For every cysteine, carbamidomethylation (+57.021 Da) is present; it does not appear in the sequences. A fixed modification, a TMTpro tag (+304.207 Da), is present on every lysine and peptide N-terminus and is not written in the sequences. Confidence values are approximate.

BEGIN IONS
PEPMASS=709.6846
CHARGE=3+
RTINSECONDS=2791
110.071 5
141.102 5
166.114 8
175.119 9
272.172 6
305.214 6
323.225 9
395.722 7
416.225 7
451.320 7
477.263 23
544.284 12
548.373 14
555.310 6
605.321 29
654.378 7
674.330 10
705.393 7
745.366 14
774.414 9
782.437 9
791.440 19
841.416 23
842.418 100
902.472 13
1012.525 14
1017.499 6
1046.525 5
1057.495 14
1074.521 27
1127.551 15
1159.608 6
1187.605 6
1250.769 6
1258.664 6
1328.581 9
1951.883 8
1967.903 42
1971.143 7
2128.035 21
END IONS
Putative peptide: SYVQPNEVCNWDRR
Chance of being right: 0.90
Calculated monoisotopic mass: 2126.0288 Da
Explained intensity: 10%
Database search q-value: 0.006
Neutral mass: 2126.032 Da
Stretches of unproven order: S1-Y2, P5-D12
Marked peaks:
175.119  y1
166.114  y2^2
555.310  b2
654.378  b3
782.437  b4
1328.581  y10-NH3
305.214  cleaved tag

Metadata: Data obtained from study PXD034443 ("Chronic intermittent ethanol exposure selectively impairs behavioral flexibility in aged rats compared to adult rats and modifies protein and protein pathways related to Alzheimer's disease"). Sample from Rattus norvegicus. Sample conditions: material: hippocampus; time: aged (70 weeks old at start); tmt mix: ethanol gavage and water gavage rats; fraction: 21. Protease: trypsin. Mass spectrometer used: Q Exactive HF.